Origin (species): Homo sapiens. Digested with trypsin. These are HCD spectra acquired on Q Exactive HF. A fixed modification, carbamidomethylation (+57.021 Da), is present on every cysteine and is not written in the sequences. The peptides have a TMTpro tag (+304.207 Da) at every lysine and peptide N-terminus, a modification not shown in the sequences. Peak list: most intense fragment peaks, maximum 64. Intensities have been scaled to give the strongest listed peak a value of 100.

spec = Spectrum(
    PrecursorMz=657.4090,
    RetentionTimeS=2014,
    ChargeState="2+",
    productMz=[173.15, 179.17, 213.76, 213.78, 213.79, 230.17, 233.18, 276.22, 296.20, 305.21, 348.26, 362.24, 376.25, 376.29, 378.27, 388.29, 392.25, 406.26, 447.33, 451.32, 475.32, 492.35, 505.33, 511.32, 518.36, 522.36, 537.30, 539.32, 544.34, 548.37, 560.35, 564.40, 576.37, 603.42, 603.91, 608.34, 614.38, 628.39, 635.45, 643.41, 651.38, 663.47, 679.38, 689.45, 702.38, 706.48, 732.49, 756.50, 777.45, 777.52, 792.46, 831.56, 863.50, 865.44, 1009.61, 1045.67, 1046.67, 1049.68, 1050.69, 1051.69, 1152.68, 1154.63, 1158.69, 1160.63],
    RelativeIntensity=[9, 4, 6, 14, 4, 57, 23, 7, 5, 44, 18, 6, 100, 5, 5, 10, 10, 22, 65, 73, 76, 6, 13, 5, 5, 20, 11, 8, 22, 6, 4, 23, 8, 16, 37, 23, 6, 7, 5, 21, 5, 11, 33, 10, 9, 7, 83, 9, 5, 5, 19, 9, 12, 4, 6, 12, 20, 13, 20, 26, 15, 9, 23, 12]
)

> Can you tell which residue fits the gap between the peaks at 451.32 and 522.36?
The separation is 71.04, consistent with alanine (A) at residue mass 71.04.

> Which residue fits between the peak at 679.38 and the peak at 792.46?
Gap of 113.08 observed, consistent with residue mass 113.08 for leucine or isoleucine (L/I).

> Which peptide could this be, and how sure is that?
TMAALAK - 99%

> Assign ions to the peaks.
305.21 = intact tag; 378.27 = a1; 406.26 = b1; 451.32 = y1; 505.33 = y2-NH3; 522.36 = y2; 537.30 = b2; 608.34 = b3; 635.45 = y3; 651.38 = a4; 679.38 = b4; 689.45 = y4-NH3; 706.48 = y4; 777.52 = y5; 792.46 = b5; 863.50 = b6

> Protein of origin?
cAMP-dependent protein kinase type I-alpha regulatory subunit (PRKAR1A, P10644), residues 124 to 130.